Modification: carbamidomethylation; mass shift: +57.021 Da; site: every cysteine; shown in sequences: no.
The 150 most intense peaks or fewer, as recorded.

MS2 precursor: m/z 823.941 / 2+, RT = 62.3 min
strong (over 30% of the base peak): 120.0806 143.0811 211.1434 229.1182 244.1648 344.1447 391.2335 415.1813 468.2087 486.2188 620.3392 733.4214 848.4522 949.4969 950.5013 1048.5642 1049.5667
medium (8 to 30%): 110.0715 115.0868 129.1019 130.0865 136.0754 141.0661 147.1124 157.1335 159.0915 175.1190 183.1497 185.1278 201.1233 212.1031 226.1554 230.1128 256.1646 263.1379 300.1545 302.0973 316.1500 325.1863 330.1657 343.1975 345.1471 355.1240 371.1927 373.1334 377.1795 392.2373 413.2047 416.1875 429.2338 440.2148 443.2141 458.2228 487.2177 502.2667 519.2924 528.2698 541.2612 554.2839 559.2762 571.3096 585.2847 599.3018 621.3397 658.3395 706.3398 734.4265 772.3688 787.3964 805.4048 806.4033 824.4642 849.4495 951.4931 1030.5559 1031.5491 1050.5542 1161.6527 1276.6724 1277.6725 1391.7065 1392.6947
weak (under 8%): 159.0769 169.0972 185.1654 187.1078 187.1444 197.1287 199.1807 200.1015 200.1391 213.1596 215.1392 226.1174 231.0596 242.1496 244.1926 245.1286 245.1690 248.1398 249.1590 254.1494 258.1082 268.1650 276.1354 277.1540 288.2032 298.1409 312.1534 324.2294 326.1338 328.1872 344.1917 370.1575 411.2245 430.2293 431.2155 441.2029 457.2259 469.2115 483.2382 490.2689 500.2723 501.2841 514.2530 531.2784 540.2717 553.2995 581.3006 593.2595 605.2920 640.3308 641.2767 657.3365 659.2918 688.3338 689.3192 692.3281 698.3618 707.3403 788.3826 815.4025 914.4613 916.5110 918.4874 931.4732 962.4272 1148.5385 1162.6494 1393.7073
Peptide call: AAIDDIVTDITQFPK
Probability: 99%
Lower-ranked matches: none found
Modified residues: none
Molecular formula: C74H119N17O25
Monoisotopic mass: 1645.8563 Da
Precursor neutral mass: 1645.867 Da
Order taken from the database: none
Fragment annotation:
ion	m/z
internal IDD	344.1447
y8	949.4969
y9	1048.5642
b5	486.2188
y2	244.1648
y3	391.2335
y9 M+1	1049.5667
y8 M+1	950.5013
internal AIDD	415.1813
y5	620.3392
internal ID	229.1182
b2	143.0811
y6	733.4214
immonium F	120.0806
y7	848.4522
b5-18	468.2087
y12	1391.7065
b3	256.1646
b4	371.1927
internal TQ	230.1128
a2	115.0868
internal DIVT	429.2338
internal VT	201.1233
y1-18	129.1019
b6	599.3018
y10	1161.6527
y1	147.1124
internal AI	185.1278
a5	458.2228
internal AID	300.1545
y4	519.2924
internal VTD	316.1500
y7 M+1	849.4495
a6	571.3096
b5 M+1	487.2177
internal AI-28	157.1335
internal DDIV	443.2141
internal IDD M+1	345.1471
y4-17	502.2667
y11	1276.6724
y2-18	226.1554
y1-17	130.0865
y6 M+1	734.4265
internal TDI	330.1657
y3 M+1	392.2373
internal TQ-18	212.1031
y5 M+1	621.3397
y9-18	1030.5559
a4	343.1975
y11 M+1	1277.6725
internal TQF	377.1795
internal AIDD M+1	416.1875
internal TDIT	431.2155
internal IT	215.1392
internal FP	245.1286
y10 M+1	1162.6494
internal VTD-18	298.1409
internal IT-18	197.1287
internal IT-28	187.1444
internal DIV	328.1872
y2 M+1	245.1690
internal QF	276.1354
internal IV	213.1596
internal TDI-18	312.1534
internal QF-28	248.1398
y4-18	501.2841
internal IV-28	185.1654
b5-18 M+1	469.2115
internal DD	231.0596
internal IDDI	457.2259

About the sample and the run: The proteins had been digested by trypsin. The mass spectrometer used was Q Exactive, with HCD as the fragmentation method.